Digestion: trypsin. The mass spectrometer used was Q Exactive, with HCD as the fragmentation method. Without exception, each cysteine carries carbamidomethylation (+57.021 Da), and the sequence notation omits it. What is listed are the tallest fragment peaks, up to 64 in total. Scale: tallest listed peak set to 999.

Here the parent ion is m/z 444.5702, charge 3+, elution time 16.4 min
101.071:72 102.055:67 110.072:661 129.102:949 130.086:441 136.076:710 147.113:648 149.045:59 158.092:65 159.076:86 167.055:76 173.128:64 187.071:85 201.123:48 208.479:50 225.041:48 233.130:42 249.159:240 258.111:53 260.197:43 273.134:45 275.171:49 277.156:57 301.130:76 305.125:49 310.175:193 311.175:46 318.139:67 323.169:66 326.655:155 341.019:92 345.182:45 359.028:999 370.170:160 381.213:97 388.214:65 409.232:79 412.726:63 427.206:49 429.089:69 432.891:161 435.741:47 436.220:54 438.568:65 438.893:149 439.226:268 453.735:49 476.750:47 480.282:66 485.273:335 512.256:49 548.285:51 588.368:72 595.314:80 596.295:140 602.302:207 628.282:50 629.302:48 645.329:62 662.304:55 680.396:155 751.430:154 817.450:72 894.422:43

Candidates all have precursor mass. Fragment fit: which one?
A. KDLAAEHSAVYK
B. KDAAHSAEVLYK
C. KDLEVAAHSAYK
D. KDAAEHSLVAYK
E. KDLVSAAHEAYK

D, namely KDAAEHSLVAYK. Count of matched b and y ions: 4 for A, 3 for B, 4 for C, 10 for D and 4 for E.

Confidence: 99%
Ions assigned:
ion	m/z
y1	147.113
y2	310.175
y3	381.213
y4	480.282
y6	680.396
y7	817.450
y7++	409.232
y11++	602.302
b6++	326.655
b7++	370.170
y1-H2O	129.102
y1-NH3	130.086
b6-NH3++	318.139
prec-H2O+++	438.568
prec-NH3+++	438.893
int DA-CO	159.076
int SL-CO	173.128
int DA	187.071
int SL	201.123
Imm-E	102.055
Imm-H	110.072
Imm-Y	136.076